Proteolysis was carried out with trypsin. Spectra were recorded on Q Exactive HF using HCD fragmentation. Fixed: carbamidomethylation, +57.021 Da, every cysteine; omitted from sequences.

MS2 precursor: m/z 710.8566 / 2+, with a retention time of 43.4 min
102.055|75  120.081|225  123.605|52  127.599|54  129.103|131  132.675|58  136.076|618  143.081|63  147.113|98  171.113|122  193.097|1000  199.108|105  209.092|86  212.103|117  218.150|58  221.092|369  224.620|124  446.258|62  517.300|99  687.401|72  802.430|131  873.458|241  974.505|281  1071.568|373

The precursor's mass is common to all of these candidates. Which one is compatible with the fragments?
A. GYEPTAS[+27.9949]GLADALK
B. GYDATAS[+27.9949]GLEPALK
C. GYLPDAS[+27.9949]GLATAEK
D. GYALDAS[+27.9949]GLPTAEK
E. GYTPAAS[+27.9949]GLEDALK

Choice A (GYEPTAS[+27.9949]GLADALK). b and y ions matched in the spectrum: 9 for A, 2 for B, 2 for C, 2 for D and 3 for E.

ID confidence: 90%
Annotation:
| m/z | ion |
|---|---|
| 147.113 | y_1 |
| 446.258 | y_4 |
| 517.300 | y_5 |
| 687.401 | y_7 |
| 802.430 | y_8 |
| 873.458 | y_9 |
| 974.505 | y_10 |
| 1071.568 | y_11 |
| 221.092 | b_2 |
| 129.103 | y_1-H2O |
| 193.097 | a_2 |
| 171.113 | int. GL |
| 199.108 | int. PT |
| 102.055 | immonium E |
| 136.076 | immonium Y |